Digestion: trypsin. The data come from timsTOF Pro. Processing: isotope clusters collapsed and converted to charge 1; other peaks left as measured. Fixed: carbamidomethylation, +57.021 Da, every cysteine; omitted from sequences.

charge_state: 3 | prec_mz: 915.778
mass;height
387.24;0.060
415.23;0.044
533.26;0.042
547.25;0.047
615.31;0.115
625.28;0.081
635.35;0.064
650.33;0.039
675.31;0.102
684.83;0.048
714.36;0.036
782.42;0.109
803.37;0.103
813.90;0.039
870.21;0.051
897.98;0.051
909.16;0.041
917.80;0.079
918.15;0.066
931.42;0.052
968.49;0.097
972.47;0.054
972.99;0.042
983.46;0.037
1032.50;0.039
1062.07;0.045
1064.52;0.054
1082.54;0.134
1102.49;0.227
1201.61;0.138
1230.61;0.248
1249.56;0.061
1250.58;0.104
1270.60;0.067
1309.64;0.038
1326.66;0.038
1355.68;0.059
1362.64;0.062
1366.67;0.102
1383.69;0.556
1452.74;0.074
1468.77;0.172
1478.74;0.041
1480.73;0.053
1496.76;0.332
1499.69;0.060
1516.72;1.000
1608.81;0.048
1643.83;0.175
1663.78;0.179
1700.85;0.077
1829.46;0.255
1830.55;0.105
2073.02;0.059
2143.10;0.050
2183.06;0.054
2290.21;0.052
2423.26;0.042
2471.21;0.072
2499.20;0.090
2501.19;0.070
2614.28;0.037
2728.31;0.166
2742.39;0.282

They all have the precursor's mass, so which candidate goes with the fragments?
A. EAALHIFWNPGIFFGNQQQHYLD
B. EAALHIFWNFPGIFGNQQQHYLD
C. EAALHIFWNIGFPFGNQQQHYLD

Candidate B. Matched b and y ions stand at 16 for A, 21 for B and 16 for C.

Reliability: 0.99
Fragment ions:
415.23 int(FPGI)
533.26 b_9-NH3 2+
547.25 y_4
615.31 b_10 2+
625.28 y_10 2+
635.35 b_6
675.31 y_5
782.42 b_7
803.37 y_6
813.90 b_14-NH3 2+
931.42 y_7
968.49 b_8
1064.52 b_9-H2O
1082.54 b_9
1102.49 y_9
1249.56 y_10
1309.64 b_11-NH3
1326.66 b_11
1355.68 a_12
1362.64 y_11
1366.67 b_12-NH3
1383.69 b_12
1468.77 a_13
1478.74 b_13-H2O
1496.76 b_13
1499.69 y_13-NH3
1516.72 y_13
1643.83 b_14
1663.78 y_14
1700.85 b_15
2471.21 a_21
2499.20 b_21